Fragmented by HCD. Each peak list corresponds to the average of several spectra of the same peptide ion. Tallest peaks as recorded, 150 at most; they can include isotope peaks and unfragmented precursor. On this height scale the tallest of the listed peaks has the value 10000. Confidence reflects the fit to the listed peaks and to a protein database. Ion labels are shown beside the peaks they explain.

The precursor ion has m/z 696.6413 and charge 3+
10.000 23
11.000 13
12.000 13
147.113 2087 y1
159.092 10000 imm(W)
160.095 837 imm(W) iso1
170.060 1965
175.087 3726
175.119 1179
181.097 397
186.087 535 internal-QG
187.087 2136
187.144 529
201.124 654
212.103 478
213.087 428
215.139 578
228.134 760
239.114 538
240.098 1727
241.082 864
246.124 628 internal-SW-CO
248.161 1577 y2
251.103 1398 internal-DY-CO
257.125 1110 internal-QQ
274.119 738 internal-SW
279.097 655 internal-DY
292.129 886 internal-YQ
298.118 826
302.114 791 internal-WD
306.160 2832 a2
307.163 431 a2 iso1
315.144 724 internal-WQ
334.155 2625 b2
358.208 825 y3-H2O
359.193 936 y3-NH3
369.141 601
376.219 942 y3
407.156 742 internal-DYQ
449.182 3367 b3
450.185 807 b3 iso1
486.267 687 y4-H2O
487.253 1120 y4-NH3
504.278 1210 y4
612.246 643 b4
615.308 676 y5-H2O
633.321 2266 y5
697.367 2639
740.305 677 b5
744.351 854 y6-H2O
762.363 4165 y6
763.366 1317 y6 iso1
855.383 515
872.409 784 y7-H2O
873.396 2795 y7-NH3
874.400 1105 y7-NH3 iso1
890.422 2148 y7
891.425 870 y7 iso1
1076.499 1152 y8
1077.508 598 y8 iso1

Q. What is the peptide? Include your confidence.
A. FWDYQQGSWQEEQQTK 99%